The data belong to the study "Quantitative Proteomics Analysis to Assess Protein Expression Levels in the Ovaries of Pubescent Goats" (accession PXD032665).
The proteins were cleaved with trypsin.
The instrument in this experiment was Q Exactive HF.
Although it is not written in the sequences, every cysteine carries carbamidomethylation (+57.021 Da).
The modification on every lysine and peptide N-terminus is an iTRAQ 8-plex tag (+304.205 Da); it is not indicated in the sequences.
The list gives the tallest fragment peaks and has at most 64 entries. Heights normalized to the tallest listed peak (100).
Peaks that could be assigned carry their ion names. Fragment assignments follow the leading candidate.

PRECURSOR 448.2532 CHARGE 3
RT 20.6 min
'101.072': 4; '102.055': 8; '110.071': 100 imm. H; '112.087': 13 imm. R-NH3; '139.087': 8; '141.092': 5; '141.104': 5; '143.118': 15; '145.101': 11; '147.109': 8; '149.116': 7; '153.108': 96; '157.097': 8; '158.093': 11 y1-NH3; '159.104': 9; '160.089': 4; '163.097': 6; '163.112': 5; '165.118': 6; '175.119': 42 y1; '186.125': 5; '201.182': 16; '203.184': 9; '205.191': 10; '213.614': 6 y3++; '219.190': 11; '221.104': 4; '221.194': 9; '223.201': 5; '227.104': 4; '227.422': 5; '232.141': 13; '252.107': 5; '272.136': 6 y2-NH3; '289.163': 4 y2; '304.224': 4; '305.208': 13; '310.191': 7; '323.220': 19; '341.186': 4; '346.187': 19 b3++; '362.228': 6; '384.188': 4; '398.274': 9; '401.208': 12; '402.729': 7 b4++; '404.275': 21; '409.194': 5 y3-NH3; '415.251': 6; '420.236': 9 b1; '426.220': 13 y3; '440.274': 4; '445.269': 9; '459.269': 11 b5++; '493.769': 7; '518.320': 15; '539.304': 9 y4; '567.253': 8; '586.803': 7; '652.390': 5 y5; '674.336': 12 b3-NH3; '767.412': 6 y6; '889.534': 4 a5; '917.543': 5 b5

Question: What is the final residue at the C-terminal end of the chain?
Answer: That is arginine (R).

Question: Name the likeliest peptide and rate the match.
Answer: DRDLLHNR (prob. 99%)